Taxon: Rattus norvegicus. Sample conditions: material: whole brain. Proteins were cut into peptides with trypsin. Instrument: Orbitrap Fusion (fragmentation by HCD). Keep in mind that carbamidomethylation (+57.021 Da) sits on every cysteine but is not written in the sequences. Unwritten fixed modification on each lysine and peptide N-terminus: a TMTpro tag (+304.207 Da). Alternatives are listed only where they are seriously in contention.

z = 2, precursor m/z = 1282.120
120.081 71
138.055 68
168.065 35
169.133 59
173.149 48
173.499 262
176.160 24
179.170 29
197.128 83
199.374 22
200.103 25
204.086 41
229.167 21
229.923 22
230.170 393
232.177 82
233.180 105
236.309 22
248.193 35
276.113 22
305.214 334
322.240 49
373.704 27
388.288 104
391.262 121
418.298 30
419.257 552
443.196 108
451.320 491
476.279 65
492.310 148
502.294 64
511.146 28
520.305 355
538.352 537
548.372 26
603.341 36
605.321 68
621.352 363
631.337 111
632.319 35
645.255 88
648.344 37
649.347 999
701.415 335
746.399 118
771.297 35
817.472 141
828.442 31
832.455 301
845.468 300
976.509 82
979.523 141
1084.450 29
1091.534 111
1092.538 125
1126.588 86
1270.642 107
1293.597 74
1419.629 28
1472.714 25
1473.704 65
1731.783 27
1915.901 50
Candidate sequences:
1. NTEPVMDSDGSFFMYSK: high, 99%
PTMs: only the fixed ones; Molecular formula: C101[13C]14H173N21[15N]4O36S2; Intensity explained: 77%; Cleavages seen: 14 of 16
Labelled peaks: b3 649.347, b1 419.257, y2 538.352, y1 451.320, a3 621.352, b2 520.305, y3 701.415, cleaved tag 305.214, y4 832.455, b5 845.468, a2 492.310, a5 817.472, y5 979.523, b7 iso1 1092.538, a1 391.262, b4 746.399, b3-H2O 631.337, b7 1091.534, PVMD internal 443.196, y8 1270.642, PVMDSD internal 645.255, y6 1126.588, PV internal 197.128, b6 976.509, b9 1293.597, imm(F) 120.081, b2-H2O 502.294, PV-CO internal 169.133, b3-NH3 632.319, b5-NH3 828.442, b11-H2O 1419.629, b13 1731.783, y10 1472.714